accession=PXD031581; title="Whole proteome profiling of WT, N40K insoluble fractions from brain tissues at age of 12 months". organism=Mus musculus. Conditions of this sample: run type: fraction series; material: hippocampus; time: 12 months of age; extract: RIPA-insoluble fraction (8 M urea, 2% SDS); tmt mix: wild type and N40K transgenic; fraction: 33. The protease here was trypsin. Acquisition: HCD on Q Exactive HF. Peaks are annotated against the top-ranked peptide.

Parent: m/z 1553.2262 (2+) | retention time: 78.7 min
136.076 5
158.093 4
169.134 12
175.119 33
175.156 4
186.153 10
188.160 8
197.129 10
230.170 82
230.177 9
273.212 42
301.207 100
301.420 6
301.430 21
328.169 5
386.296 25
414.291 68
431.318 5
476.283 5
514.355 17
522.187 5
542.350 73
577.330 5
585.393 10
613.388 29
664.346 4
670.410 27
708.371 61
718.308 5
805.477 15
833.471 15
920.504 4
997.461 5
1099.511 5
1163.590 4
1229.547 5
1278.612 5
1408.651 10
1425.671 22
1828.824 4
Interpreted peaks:
y1 175.119
y4 476.283
y5 577.330
y6 708.371
y9 997.461
y11 1229.547
y13 1425.671
b1 301.207
b2 414.291
b3 542.350
b4 613.388
b5 670.410
b6 833.471
b7 920.504
b9 1163.590
b10 1278.612
y1-NH3 158.093
y13-NH3 1408.651
a1 273.212
a2 386.296
a3 514.355
a4 585.393
a6 805.477
int(PV-CO) 169.134
int(PV) 197.129
int(PVM) 328.169
imm(Y) 136.076
whole tag 230.170
Hits:
1. [+229.1629]-AIQAGYSQDDEC[+57.0215]IPVMTSSN[+0.9840]MTSTIR (99%)
Modified residues: a TMT 6/10/11-plex tag on the N-terminus, carbamidomethylation on C12 and deamidation on N20; Monoisotopic mass: 3104.4303 Da; Error: +2.4 ppm; Backbone bonds with an ion: 16 of 25; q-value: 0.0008; Taxon: Mus musculus; Precursor neutral mass: 3104.438 Da